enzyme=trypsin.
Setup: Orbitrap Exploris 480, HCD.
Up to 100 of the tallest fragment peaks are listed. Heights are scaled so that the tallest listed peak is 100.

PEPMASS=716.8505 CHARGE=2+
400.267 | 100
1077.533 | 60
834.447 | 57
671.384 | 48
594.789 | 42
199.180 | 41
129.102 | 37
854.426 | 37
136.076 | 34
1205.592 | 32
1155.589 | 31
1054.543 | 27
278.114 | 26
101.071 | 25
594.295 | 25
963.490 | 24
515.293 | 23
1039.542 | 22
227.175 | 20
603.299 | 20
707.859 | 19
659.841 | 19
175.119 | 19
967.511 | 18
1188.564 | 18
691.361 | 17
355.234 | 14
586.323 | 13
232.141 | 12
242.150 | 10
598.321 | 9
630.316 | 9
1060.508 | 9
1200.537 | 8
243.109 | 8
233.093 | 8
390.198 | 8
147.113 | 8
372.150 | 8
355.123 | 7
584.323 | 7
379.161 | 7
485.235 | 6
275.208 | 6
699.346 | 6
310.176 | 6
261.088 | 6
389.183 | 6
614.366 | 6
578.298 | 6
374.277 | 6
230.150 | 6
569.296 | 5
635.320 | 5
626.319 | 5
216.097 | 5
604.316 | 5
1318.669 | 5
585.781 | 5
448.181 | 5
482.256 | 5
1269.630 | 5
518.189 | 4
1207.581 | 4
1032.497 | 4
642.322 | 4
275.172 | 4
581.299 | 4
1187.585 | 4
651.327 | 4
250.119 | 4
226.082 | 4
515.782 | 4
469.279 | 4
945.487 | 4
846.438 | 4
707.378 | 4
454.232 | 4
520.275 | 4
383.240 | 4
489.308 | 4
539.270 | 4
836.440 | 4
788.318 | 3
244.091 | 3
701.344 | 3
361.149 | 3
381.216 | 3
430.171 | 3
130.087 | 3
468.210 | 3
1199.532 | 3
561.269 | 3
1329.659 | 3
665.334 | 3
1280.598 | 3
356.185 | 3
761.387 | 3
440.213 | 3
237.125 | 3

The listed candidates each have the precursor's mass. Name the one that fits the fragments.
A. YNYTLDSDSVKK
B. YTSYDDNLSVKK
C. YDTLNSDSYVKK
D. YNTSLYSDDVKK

The answer is D.

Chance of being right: 99%
Peak labels:
m/z 129.10: y1-H2O
m/z 130.09: y1-NH3
m/z 136.08: Imm-Y
m/z 147.11: y1
m/z 250.12: a2
m/z 261.09: b2-NH3
m/z 275.21: y2
m/z 278.11: b2
m/z 361.15: b3-H2O
m/z 374.28: y3
m/z 379.16: b3
m/z 448.18: b4-H2O
m/z 489.31: y4
m/z 561.27: b5-H2O
m/z 569.30: y10-H2O++
m/z 578.30: y10++
m/z 586.32: y5-H2O
m/z 626.32: y11-H2O++
m/z 635.32: y11++
m/z 691.36: y6
m/z 854.43: y7
m/z 967.51: y8
m/z 1054.54: y9
m/z 1155.59: y10
m/z 1269.63: y11
Likely co-fragmented peptide: ILQNEYGVDPKR [z=2] - y1 175.12, b2 227.18, b3 355.23, y3 400.27, b4 469.28, y4 515.29, b5 598.32, y5 614.37, y6 671.38, b6 761.39, y7 834.45, y8 963.49, b9 1032.50, y9 1077.53, y10 1205.59, y11 1318.67